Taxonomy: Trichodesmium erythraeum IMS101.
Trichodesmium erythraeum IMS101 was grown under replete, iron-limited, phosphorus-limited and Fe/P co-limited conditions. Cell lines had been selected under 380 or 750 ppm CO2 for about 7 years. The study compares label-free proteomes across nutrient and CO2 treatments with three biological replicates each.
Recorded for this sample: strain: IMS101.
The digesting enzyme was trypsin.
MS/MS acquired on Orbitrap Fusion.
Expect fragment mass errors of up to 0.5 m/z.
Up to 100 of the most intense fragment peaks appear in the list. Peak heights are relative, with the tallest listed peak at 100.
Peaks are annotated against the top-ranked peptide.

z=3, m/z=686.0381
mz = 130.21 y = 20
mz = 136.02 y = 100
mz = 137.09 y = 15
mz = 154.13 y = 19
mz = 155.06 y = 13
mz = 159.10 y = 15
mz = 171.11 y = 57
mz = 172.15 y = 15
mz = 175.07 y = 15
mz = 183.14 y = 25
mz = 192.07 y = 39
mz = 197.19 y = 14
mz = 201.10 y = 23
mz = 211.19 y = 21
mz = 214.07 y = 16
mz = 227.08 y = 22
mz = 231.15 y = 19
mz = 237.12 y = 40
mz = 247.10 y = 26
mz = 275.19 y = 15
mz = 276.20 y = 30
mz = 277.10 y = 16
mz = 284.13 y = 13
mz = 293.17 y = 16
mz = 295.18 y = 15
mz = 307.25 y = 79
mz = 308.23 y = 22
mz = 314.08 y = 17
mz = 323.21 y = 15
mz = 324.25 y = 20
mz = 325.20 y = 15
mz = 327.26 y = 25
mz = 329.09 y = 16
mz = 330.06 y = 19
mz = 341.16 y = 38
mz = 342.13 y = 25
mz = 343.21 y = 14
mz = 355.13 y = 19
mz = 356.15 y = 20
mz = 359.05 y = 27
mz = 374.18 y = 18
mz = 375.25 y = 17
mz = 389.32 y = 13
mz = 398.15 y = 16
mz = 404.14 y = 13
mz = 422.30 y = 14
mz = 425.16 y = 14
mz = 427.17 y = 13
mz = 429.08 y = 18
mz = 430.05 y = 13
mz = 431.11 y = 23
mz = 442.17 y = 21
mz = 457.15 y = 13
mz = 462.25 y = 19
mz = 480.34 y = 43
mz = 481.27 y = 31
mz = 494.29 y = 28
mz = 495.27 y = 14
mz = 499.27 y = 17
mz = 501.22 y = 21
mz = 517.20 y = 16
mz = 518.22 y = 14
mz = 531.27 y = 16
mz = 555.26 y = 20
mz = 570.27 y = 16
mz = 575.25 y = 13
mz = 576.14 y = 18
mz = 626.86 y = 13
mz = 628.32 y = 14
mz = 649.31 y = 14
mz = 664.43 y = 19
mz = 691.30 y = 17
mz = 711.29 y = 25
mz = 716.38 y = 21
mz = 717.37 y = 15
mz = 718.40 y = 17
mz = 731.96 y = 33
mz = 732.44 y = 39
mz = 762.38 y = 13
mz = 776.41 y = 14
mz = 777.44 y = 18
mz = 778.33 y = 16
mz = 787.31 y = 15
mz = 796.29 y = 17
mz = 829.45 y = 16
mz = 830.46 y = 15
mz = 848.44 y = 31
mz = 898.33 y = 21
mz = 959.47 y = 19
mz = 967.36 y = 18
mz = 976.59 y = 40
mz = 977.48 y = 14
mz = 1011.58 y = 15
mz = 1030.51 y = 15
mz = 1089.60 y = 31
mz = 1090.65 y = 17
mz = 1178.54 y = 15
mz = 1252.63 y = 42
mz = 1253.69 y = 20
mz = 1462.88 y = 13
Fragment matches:
275.19 y2
422.30 y3
664.43 y5
777.44 y6
389.32 y6^2
848.44 y7
976.59 y8
1089.60 y9
1252.63 y10
626.86 y10^2
1462.88 y12
731.96 y12^2
796.29 y13^2
691.30 b6
967.36 b8
247.10 b2-H2O
576.14 b5-H2O
237.12 a2
136.02 immonium Y
977.48 y8 M+1
1090.65 y9 M+1
1253.69 y10 M+1
Possible peptides:
1) YTEAEPLYIQALEIFKK (0.99)
Mods: none
Formula: C98H150N20O28
Theoretical neutral mass: 2055.0928 Da
Matched intensity: 27%
Measured neutral mass: 2055.092 Da
Order taken from the database: Y1-A4, E13-I14